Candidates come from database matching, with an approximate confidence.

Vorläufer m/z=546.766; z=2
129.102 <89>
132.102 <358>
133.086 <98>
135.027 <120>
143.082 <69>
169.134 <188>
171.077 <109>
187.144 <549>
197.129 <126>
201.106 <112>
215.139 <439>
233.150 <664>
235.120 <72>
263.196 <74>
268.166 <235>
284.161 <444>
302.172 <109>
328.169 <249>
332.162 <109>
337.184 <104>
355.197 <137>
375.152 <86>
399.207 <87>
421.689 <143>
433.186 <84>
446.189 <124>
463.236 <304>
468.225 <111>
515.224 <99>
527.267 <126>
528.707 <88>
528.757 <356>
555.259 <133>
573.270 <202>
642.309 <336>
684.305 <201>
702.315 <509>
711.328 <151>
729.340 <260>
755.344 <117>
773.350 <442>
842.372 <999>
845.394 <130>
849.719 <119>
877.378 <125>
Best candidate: MPVASSEASTL (prob. 0.95)
Modifications: none
Formula: C45H77N11O18S
Share of listed intensity explained: 56%
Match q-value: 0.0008
Species: Homo sapiens
Neutral mass: 1091.517 Da
Order not fixed by the main ion series: M1-V3
Fragment annotation:
129.102 <89> = none
132.102 <358> = y1
133.086 <98> = none
135.027 <120> = none
143.082 <69> = none
169.134 <188> = internal PV-CO
171.077 <109> = none
187.144 <549> = none
197.129 <126> = internal PV
201.106 <112> = a2
215.139 <439> = y2-H2O
233.150 <664> = y2
235.120 <72> = none
263.196 <74> = none
268.166 <235> = internal PVA
284.161 <444> = none
302.172 <109> = y3-H2O
328.169 <249> = b3
332.162 <109> = none
337.184 <104> = none
355.197 <137> = internal PVAS
375.152 <86> = internal ASSE
399.207 <87> = b4
421.689 <143> = none
433.186 <84> = none
446.189 <124> = none
463.236 <304> = none
468.225 <111> = b5-H2O
515.224 <99> = none
527.267 <126> = none
528.707 <88> = none
528.757 <356> = none
555.259 <133> = b6-H2O
573.270 <202> = b6
642.309 <336> = none
684.305 <201> = b7-H2O
702.315 <509> = b7
711.328 <151> = none
729.340 <260> = none
755.344 <117> = b8-H2O
773.350 <442> = b8
842.372 <999> = b9-H2O
845.394 <130> = none
849.719 <119> = none
877.378 <125> = none

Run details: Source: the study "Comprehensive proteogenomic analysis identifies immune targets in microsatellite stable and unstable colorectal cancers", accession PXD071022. The origin of the sample is Homo sapiens. Experimental condition: material: primary tumor tissue (rectum); clinical group: rectum adenocarcinoma; extract: HLA class I peptides (W6/32 immunoprecipitation). Sample preparation did not include digestion with a protease. The mass spectrometer was Orbitrap Ascend.